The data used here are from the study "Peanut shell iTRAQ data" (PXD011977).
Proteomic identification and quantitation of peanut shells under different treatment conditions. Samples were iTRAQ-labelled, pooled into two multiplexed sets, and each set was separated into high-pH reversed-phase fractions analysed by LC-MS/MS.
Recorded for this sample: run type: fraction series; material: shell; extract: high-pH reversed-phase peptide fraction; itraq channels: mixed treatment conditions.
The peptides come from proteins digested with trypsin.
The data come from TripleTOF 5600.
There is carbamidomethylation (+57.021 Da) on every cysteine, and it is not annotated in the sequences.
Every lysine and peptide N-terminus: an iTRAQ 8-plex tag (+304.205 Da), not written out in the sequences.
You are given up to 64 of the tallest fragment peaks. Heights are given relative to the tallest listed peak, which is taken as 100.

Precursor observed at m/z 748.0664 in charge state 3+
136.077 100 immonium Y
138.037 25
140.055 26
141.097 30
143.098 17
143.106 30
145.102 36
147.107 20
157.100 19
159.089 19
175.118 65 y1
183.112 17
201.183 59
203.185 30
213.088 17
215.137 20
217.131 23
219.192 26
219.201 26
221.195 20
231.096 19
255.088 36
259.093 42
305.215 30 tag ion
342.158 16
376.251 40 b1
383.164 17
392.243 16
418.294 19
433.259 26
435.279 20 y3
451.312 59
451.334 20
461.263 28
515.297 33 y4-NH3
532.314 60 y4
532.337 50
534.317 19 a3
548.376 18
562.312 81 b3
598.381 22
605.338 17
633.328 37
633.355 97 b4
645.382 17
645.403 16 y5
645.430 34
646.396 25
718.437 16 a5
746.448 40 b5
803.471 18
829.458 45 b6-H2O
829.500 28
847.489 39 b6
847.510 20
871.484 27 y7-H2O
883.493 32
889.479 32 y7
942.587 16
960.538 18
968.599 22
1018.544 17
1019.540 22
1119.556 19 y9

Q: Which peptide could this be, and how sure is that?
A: AGEAITLYTEEDIPFLR (confidence 99%)

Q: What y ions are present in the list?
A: y1, y3, y4, y5, y7 and y9.

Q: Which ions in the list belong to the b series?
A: b1, b3, b4, b5 and b6.

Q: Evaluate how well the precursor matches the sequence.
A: Calculated m/z 748.0685 implies an error of -2.8 ppm.

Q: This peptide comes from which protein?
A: RNA helicase (Ahy_A06g026015, A0A445CJ69), residues 479 to 495.